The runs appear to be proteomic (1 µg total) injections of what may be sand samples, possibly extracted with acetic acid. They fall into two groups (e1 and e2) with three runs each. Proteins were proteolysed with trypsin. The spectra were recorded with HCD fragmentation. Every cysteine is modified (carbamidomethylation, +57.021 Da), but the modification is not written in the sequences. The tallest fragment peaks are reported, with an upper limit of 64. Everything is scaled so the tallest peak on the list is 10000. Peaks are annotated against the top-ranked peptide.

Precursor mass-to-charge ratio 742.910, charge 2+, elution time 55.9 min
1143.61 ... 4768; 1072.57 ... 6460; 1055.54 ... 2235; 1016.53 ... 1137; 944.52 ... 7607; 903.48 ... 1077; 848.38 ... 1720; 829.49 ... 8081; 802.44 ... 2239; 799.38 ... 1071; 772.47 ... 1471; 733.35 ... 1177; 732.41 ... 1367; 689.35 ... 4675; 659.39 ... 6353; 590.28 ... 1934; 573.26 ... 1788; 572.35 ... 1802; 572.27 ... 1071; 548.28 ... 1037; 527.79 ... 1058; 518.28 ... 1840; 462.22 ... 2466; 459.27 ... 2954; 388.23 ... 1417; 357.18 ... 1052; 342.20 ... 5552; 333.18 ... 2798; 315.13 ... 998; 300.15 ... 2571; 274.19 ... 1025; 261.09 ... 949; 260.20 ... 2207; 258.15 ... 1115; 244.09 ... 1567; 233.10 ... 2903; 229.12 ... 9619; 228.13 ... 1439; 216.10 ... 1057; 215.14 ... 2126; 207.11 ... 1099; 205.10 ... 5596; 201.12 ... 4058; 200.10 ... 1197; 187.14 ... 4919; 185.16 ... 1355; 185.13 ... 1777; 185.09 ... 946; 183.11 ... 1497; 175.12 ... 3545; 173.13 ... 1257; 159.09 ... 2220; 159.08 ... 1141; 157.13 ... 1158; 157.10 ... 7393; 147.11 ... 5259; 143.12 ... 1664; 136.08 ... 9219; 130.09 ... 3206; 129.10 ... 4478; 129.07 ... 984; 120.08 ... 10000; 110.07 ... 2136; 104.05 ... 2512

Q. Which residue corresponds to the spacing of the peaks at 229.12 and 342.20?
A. Subtraction gives 113.08, which matches the residue mass of leucine or isoleucine (L/I) (113.08).

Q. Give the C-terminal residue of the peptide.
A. It is arginine (R).

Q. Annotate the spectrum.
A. {"y1": 175.12, "a2": 201.12, "b2": 229.12, "int. GLS": 258.15, "y2": 274.19, "int. DLA": 300.15, "int. AQD": 315.13, "b3": 342.20, "y3": 388.23, "y4": 459.27, "y10-H2O 2+": 527.79, "y5": 572.35, "y6": 659.39, "y7": 772.47, "y8": 829.49, "y9": 944.52, "y10-NH3": 1055.54, "y10": 1072.57, "y11": 1143.61}

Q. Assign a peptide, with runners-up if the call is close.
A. IDLAQDGLSIANVR
Conf.: 99%

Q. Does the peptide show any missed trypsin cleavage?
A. Count: 0.

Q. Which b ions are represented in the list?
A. b2 and b3.